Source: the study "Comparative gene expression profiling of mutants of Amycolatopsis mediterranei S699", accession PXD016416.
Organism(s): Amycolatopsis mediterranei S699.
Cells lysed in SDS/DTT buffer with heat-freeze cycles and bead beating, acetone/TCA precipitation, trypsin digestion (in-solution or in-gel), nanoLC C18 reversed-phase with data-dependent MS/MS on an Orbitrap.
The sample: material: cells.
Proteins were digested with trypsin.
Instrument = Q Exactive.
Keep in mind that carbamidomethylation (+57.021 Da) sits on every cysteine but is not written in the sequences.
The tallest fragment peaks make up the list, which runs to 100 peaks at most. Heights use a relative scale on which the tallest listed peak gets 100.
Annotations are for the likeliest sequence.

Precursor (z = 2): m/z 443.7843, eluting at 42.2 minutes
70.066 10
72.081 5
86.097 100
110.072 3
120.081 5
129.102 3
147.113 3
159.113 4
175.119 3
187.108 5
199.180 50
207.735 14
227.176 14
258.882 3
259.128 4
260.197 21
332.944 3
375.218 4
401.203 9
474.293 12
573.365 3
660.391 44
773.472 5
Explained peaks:
y1 +K 147.113
y2 +L 260.197
y3 +D 375.218
y4 +V 474.293
y5 +V 573.365
y6 +S 660.391
y7 +L 773.472
b2 +LL 227.176
y1-18 129.102
a2 199.180
int. SV-28 159.113
int. SV 187.108
int. SVVD 401.203
imm(V) 72.081
imm(L/I) 86.097
Possible peptides: {"LLSVVDLK": 0.99}
Mods: none; Theoretical neutral mass: 885.5535 Da; Matched intensity: 87%; Bond coverage: 7 of 7; From protein: Nucleotidase (RAM_47130, A0A9R0UEG2); Species: Amycolatopsis mediterranei; Order taken from the database: none